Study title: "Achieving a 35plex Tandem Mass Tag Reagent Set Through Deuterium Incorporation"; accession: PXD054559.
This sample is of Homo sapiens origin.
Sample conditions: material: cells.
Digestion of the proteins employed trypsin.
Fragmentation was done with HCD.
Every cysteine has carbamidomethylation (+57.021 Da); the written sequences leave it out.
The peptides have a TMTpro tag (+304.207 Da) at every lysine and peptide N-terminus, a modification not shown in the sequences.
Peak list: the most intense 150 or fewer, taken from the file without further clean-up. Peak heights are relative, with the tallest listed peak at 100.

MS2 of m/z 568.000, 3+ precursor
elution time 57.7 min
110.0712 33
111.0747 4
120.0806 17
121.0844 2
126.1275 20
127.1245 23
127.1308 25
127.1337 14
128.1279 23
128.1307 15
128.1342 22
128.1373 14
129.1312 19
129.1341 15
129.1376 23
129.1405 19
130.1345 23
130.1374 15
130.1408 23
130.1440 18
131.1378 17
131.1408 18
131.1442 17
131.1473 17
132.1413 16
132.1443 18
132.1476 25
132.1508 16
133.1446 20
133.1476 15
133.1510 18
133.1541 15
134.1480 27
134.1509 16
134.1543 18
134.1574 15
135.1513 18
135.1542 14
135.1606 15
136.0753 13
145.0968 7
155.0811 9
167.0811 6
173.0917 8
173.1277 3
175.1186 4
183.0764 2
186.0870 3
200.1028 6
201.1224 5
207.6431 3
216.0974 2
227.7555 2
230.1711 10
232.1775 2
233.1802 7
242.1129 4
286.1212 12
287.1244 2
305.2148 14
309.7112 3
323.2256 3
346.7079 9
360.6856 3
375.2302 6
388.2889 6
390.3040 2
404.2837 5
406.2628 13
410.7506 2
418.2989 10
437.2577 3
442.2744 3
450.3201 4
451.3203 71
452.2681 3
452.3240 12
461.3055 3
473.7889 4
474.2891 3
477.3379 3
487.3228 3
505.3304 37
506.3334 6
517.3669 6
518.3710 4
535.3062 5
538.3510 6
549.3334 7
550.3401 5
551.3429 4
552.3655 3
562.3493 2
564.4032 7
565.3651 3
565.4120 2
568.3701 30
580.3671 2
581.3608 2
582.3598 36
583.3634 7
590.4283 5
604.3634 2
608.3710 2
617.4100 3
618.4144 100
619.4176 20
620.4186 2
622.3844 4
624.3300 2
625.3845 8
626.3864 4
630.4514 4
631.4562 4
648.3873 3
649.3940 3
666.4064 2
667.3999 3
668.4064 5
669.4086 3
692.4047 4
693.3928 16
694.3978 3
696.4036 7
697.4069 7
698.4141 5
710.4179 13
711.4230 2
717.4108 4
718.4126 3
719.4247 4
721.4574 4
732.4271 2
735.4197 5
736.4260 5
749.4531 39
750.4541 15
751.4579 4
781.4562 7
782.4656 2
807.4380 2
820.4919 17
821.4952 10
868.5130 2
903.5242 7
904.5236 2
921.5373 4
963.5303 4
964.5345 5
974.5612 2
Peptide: TVLMATAQMK
How sure: 99%
Mods: only the fixed ones | Elemental formula: C62[13C]14H134N14[15N]4O20S2 | Calculated mass: 1700.9814 Da | Matched intensity: 74% | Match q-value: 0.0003
Interpreted peaks: b3 618.41; y1 451.32; b4 749.45; b2 505.33; y2 582.36; tag reporter 134.15; tag reporter 132.15; tag reporter 127.13; tag reporter 130.13; tag reporter 129.14; tag reporter 128.13; tag reporter 127.12; tag reporter 130.14; tag reporter 128.13; b3+i 619.42; tag reporter 133.14; tag reporter 126.13; tag reporter 129.13; tag reporter 129.14; tag reporter 133.15; tag reporter 131.14; tag reporter 135.15; tag reporter 130.14; tag reporter 132.14; tag reporter 134.15; tag reporter 131.14; tag reporter 131.15; b5 820.49; tag reporter 131.14; tag reporter 132.14; y3-NH3 693.39; tag reporter 134.15; tag reporter 132.15; b4+i 750.45; tag reporter 134.16; tag reporter 133.15; tag reporter 129.13; tag reporter 133.15; tag reporter 128.13; tag reporter 130.14; tag reporter 135.16; tag reporter 128.14; tag reporter 135.15; tag reporter 127.13; whole tag 305.21; b1 406.26; y3 710.42; y1+i 452.32; b5+i 821.50; int(AT-H2O) 155.08; int(AT) 173.09; y2+i 583.36; y4 781.46; int(AT-CO) 145.10; b6-H2O 903.52; b2+i 506.33; int(AQ) 200.10; b4+2i 751.46; b6 921.54; a4 721.46; y3-H2O 692.40; a2 477.34; b2-H2O 487.32; y3-NH3+i 694.40; y3+i 711.42; b6-H2O+i 904.52; b3+2i 620.42; b7-H2O 974.56; y4+i 782.47